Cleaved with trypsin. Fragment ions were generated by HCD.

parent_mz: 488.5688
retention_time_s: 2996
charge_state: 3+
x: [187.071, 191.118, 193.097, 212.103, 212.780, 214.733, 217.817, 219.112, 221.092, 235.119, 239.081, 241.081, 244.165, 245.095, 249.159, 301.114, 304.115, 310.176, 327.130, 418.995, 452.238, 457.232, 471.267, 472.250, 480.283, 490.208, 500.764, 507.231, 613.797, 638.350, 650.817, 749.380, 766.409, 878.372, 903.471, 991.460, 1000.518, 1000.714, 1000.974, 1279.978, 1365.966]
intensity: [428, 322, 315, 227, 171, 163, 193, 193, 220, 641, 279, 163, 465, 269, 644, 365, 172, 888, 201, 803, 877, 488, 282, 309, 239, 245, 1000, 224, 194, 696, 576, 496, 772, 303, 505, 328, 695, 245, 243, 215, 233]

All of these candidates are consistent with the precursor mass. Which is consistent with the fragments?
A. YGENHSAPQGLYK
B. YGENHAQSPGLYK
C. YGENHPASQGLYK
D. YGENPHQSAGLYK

Answer: D
How many b and y ions does each candidate match? 6 for A, 6 for B, 7 for C and 10 for D.

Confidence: firm, 99%
Explained peaks: 310.18 -> y2+; 480.28 -> y4+; 638.35 -> y6+; 766.41 -> y7+; 903.47 -> y8+; 452.24 -> y8++; 1000.52 -> y9+; 500.76 -> y9++; 650.82 -> y12++; 221.09 -> b2+; 749.38 -> y7-NH3+; 613.80 -> y11-NH3++; 193.10 -> a2+; 187.07 -> GE internal; 212.10 -> NP internal; 235.12 -> PH internal; 301.11 -> GEN internal